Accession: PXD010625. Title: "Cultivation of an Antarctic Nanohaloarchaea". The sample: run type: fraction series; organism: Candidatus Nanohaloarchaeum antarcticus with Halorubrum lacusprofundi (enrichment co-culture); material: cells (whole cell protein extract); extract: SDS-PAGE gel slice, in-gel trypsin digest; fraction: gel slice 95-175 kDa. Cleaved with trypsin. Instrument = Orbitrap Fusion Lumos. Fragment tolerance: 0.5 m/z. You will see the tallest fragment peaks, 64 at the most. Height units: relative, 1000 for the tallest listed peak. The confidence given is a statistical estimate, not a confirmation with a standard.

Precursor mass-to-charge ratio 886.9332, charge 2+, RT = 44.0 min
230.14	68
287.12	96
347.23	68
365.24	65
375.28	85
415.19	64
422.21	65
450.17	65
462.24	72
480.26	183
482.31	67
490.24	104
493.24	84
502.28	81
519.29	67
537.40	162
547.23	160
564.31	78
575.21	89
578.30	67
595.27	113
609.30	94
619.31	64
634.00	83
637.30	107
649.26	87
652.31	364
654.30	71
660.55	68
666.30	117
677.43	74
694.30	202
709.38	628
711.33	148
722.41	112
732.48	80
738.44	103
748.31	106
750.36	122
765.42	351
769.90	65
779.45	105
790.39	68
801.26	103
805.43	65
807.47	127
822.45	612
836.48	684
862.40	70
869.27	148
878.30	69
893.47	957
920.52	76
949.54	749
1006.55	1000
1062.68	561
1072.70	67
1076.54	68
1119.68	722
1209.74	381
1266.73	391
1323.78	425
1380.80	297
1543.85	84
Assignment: GD(+57.02)GYNFLLALGDSFAR [0.65]; else (+57.02)-GDGYNFLLALGDSFAR [0.05]
The fragments leave the site open.
Peak identities (top candidate):
* 230.14 = b2+
* 287.12 = b3+
* 375.28 = y3-H2O+
* 422.21 = a4+
* 450.17 = b4+
* 462.24 = y4-H2O+
* 480.26 = y4+
* 547.23 = b5-NH3+
* 564.31 = b5+
* 578.30 = y5-NH3+
* 595.27 = y5+
* 652.31 = y6+
* 694.30 = b6-NH3+
* 711.33 = b6+
* 748.31 = y7-NH3+
* 765.42 = y7+
* 807.47 = b7-NH3+
* 836.48 = y8+
* 920.52 = b8-NH3+
* 949.54 = y9+
* 1062.68 = y10+
* 1209.74 = y11+
* 1323.78 = y12+
* 1380.80 = b13+
* 1543.85 = y14+